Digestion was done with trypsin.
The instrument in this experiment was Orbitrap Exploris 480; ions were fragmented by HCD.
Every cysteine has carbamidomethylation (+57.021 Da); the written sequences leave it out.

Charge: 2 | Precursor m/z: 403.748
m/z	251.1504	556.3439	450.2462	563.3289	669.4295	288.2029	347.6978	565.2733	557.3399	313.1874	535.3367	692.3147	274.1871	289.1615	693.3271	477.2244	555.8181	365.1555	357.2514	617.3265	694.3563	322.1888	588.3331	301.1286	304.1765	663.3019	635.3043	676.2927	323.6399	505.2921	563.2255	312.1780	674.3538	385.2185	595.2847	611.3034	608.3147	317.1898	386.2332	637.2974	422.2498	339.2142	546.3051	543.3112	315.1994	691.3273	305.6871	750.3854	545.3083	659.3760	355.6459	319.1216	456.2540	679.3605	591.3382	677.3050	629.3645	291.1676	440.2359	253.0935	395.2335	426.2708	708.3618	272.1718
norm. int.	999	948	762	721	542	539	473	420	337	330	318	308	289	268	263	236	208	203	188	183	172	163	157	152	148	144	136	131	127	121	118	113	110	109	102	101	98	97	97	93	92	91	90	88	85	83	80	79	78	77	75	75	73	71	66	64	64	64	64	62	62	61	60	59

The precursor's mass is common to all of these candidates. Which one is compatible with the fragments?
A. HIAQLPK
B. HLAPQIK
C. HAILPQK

Candidate A. The matched b and y ions number 7 for A, 4 for B and 2 for C.

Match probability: 0.98
Peak labels:
357.2514: y(3)
556.3439: y(5)
669.4295: y(6)
251.1504: b(2)
322.1888: b(3)
450.2462: b(4)
563.3289: b(5)
304.1765: b(3)-H2O
546.3051: b(5)-NH3
422.2498: a(4)
535.3367: a(5)
395.2335: prec-NH3++
313.1874: IAQ internal
426.2708: IAQL internal